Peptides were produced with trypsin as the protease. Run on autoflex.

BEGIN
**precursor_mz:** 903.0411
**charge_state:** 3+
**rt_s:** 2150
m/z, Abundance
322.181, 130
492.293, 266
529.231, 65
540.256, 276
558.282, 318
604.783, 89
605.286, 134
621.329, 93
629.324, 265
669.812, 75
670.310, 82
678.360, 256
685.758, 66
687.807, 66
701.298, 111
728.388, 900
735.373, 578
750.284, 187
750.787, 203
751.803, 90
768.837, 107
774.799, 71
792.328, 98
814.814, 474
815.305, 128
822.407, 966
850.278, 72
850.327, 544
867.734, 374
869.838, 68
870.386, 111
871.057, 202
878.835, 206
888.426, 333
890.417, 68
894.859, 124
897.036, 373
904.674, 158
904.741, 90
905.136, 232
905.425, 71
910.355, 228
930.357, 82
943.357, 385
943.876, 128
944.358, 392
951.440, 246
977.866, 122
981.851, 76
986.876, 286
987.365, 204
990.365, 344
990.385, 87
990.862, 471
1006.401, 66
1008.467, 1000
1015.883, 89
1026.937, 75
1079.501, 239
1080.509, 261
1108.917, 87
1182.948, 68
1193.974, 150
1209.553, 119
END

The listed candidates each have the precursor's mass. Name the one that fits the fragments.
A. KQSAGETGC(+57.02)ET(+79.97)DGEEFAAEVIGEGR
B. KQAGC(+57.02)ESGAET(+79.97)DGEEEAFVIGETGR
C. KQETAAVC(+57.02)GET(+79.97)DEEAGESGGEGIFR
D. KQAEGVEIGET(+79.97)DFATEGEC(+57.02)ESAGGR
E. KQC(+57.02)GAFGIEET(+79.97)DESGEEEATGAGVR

C
Matching b and y ions: 1 for A, 1 for B, 24 for C, 0 for D and 0 for E.

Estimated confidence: almost certain, 99%
Peak assignments: 322.181: y2 | 492.293: y4 | 529.231: b10-NH3(2+) | 540.256: y11(2+) | 558.282: b5 | 604.783: y12(2+) | 621.329: y5 | 629.324: b6 | 678.360: y6 | 685.758: b12(2+) | 701.298: b13-H3PO4(2+) | 728.388: b7 | 735.373: y7 | 750.284: b13(2+) | 750.787: b13(2+) iso1 | 814.814: b14(2+) | 822.407: y8 | 850.327: b15(2+) | 869.838: b16-H2O(2+) | 870.386: p-H3PO4(3+) | 878.835: b16(2+) | 888.426: b8 | 897.036: p-H2O(3+) | 910.355: y17(2+) | 943.357: b17(2+) | 951.440: y9 | 977.866: b18-H2O(2+) | 981.851: y18-NH3(2+) | 986.876: b18(2+) | 990.365: y18(2+) | 990.862: y18(2+) iso1 | 1006.401: b19-H2O(2+) | 1008.467: y10 | 1079.501: y11 | 1080.509: y11 iso1